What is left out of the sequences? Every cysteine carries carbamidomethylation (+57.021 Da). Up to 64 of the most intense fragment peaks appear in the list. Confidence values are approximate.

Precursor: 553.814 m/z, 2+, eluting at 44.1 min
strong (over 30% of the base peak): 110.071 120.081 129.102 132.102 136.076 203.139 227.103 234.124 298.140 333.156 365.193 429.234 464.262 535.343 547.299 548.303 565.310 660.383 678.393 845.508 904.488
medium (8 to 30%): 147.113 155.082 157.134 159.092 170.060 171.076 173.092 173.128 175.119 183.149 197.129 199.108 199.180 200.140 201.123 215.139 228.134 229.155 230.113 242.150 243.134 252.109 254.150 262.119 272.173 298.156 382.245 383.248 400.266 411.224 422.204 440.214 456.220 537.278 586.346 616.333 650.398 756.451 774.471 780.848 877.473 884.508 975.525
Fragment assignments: 132.10 y1 | 203.14 y2 | 429.23 y4 | 252.11 b2 | 365.19 b3 | 464.26 b4 | 565.31 b5 | 678.39 b6 | 904.49 b8 | 975.53 b9 | 411.22 y4-H2O | 547.30 b5-H2O | 660.38 b6-H2O | 650.40 a6 | 298.14 int. PEA | 110.07 immonium H
Proposed sequence: NHLVTLPEAI (confidence 99%)
Chemical formula: C50H83N13O15
Calculated monoisotopic mass: 1105.6132 Da
Explained intensity: 35%
Bonds covered: 7 of 9
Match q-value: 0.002
From protein: Protein flightless-1 homolog (FLII, Q13045)
Position in protein: 350-359
Species: Homo sapiens
Precursor neutral mass: 1105.613 Da
Order taken from the database: N1-H2, P7-E8

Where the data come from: The biological material was derived from Homo sapiens. Enzymatic digestion was performed using trypsin. Spectra were acquired by HCD fragmentation; the instrument was Orbitrap Fusion Lumos.